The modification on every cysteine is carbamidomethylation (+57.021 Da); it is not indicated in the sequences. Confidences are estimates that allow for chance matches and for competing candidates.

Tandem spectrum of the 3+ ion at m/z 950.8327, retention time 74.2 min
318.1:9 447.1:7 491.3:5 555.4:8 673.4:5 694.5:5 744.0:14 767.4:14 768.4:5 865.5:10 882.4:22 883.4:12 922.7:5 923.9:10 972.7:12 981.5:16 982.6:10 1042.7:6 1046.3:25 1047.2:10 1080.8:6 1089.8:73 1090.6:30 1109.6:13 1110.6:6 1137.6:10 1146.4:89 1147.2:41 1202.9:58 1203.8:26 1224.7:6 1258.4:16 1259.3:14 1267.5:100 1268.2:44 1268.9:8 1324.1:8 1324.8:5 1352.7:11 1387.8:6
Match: M[+15.9949]GIEILSFTIKDVYDKVDYLSSLGK (near certain)
Elemental formula: C130H208N28O41S; Precursor error: -0.3 ppm; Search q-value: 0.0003
Matched peaks: 318.1 = b3; 447.1 = b4; 491.3 = y5; 555.4 = y10++; 673.4 = b6; 694.5 = y12++; 744.0 = y13++; 767.4 = y7; 768.4 = y7 M+1; 865.5 = y15++; 882.4 = y8; 883.4 = y8 M+1; 972.7 = y17++; 981.5 = y9; 982.6 = y9 M+1; 1042.7 = b18++; 1046.3 = y18++; 1080.8 = y19-H2O++; 1089.8 = y19++; 1109.6 = y10; 1110.6 = y10 M+1; 1146.4 = y20++; 1202.9 = y21++; 1224.7 = y11; 1267.5 = y22++ or b22++; 1324.1 = b23++ or y23++; 1352.7 = b24++ or y24++; 1387.8 = y12

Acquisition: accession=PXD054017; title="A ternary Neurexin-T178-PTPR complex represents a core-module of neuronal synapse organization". Species listed for the study: Mus musculus and Rattus norvegicus. Sample details: material: brain membrane fraction; treatment: affinity purification with anti-TAFA2; method: Orbitrap Elite, CID top10. Digestion enzyme: trypsin. Which fragmentation method? CID. Fragments were measured at unit resolution, so match them within 0.5 m/z.